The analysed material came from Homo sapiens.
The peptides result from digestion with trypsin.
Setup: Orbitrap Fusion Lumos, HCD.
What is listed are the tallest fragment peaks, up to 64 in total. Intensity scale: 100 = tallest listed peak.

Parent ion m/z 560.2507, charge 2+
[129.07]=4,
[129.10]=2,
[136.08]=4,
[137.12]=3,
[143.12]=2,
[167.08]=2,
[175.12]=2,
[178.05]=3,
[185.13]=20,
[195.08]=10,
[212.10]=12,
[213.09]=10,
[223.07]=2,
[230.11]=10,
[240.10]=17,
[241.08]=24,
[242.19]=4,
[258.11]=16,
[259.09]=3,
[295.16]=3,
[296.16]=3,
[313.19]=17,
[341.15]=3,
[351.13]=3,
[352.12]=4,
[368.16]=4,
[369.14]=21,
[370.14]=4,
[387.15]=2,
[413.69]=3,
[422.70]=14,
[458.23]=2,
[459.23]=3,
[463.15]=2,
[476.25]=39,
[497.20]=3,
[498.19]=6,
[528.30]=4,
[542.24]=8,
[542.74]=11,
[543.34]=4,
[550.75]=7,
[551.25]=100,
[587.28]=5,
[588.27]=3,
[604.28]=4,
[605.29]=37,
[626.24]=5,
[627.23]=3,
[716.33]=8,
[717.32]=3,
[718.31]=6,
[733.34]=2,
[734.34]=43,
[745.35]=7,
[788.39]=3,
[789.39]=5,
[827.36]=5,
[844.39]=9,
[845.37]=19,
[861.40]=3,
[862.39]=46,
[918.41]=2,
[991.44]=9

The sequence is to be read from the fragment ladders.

Neutral mass 1118.487 Da (precursor m/z 560.2507, 2+).

Beginning at water plus a proton (19.018), read the y ions from the C-terminus:
y1 185.13: +166.11 = R(+10.01)
y2 313.19: +128.06 = Q
y3 476.25: +163.06 = Y
y4 605.29: +129.04 = E
y5 734.34: +129.05 = E
y6 862.39: +128.05 = Q
y7 991.44: +129.05 = E
MH+ - last y ion: 128.05 = Q

The sequence assigned to this spectrum is QEQEEYQR(+10.01), and its computed mass is 1118.487 Da.

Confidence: very strong, 99%
Fragment assignments:
immonium Y: 136.08
y1: 185.13
a2: 230.11
b2-H2O: 240.10
b2-NH3: 241.08
b2: 258.11
int. EE: 259.09
y2-NH3: 296.16
y2: 313.19
b3-H2O: 368.16
b3-NH3: 369.14
int. EQE: 387.15
y6-H2O++: 422.70
y3-NH3: 459.23
y3: 476.25
b4-H2O: 497.20
b4-NH3: 498.19
precursor-H2O++: 551.25
y4-H2O: 587.28
y4-NH3: 588.27
y4: 605.29
b5-H2O: 626.24
b5-NH3: 627.23
y5-H2O: 716.33
y5: 734.34
y6-H2O: 844.39
y6-NH3: 845.37
y6: 862.39
y7: 991.44